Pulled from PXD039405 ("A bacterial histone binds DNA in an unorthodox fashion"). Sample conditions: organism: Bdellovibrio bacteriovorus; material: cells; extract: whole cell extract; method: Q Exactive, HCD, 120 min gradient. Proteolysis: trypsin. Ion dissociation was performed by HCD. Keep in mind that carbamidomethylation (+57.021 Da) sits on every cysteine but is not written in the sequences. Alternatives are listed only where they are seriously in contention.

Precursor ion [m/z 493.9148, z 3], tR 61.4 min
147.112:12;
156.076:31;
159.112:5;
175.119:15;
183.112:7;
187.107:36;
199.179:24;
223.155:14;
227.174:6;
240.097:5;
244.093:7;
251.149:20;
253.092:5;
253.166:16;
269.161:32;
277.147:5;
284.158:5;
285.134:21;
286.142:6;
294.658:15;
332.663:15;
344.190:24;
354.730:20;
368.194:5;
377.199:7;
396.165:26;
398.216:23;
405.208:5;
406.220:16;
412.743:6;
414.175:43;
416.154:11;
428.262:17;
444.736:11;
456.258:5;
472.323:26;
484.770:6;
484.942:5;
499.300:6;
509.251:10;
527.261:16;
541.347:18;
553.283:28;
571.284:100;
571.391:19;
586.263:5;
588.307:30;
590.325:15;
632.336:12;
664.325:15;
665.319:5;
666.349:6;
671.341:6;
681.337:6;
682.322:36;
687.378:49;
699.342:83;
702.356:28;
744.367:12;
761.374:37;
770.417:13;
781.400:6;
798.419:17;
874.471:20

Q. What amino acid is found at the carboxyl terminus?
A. Histidine (H)

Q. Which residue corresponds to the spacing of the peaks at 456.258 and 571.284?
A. The step is 115.026; aspartate (D) has residue mass 115.027 and matches it.

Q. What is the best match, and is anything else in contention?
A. IREGDQVEFHLH (99%)

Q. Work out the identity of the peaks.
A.
571.284  b5
699.342  b6
414.175  int. EFH
682.322  y5
269.161  y2
156.076  y1
553.283  y4
396.165  int. EFH-H2O
398.216  int. FHL
251.149  y2-H2O
428.262  a4
798.419  b7
406.220  y3
527.261  int. EFHL
253.166  b2-NH3
664.325  y5-H2O
332.663  y5-H2O^2+
770.417  a7
286.142  b5^2+
681.337  b6-H2O
781.400  y6
456.258  b4
277.147  y4^2+

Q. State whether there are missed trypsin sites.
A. Count: 1. Location: after R2.

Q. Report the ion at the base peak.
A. Peak m/z 571.284 -> b5: the first 5 residues (IREGD), charge 1+.

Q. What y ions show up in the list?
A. y1, y2, y3, y4, y5 and y6.

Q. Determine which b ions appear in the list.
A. b4, b5, b6 and b7.